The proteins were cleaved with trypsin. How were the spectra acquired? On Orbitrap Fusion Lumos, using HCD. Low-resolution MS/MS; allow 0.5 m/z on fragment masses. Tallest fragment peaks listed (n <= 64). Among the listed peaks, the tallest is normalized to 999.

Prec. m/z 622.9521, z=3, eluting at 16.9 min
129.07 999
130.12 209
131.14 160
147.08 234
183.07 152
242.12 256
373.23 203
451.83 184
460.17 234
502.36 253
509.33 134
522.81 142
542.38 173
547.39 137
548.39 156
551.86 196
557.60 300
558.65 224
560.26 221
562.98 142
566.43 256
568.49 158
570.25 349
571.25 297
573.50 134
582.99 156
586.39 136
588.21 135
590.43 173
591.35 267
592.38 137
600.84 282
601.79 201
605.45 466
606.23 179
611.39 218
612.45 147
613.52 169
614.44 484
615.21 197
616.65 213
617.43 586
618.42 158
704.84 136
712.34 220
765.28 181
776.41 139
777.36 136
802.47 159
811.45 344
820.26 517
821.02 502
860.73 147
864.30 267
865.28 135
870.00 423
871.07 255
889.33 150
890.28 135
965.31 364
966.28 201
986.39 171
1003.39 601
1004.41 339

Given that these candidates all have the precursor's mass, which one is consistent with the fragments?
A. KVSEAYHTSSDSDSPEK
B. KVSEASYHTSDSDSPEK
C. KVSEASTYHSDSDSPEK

B

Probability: 99%
Labelled peaks:
y1-H2O 129.07
b9 1003.39
y15²⁺ 820.26
y16²⁺ 870.00
y9 965.31
y15-H2O²⁺ 811.45
b9 13C 1004.41
y8 864.30
b9²⁺ 502.36
y1 147.08
y4 460.17
y13²⁺ 712.34
y3 373.23
y9 13C 966.28
y10²⁺ 551.86
b8²⁺ 451.83
b7 765.28
b16²⁺ or y16-H2O²⁺ 860.73
y8 13C 865.28